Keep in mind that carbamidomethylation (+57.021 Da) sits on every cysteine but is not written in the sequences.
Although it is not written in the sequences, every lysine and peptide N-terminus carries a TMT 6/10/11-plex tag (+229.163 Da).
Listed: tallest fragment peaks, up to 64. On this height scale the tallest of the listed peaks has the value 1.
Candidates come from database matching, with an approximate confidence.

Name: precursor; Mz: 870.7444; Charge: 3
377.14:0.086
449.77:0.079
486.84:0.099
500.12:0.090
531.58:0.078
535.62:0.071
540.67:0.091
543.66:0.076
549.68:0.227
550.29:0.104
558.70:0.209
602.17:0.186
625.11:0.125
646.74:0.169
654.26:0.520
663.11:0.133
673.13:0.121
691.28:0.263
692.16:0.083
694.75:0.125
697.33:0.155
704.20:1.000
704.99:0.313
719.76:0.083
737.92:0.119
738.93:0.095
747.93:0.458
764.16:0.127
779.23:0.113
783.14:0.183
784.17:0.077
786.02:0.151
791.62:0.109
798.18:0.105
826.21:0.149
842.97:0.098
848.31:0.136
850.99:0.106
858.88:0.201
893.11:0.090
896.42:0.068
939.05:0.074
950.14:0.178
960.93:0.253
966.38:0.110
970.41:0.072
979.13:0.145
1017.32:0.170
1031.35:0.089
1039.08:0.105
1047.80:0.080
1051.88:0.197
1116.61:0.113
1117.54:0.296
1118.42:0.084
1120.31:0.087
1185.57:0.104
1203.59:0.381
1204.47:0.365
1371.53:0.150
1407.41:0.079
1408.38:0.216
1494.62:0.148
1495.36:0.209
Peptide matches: unassigned
Neutral mass: 2609.211 Da

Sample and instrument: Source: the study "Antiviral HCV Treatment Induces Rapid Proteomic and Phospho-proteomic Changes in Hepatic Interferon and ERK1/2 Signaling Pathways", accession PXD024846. The sample was obtained from Homo sapiens. Experimental condition: material: liver biopsy; clinical group: chronic hepatitis C virus infection; treatment: before and after direct-acting antiviral therapy mixed in TMT plex. The mass spectrometer was Orbitrap Fusion. Low-resolution MS/MS; allow 0.5 m/z on fragment masses.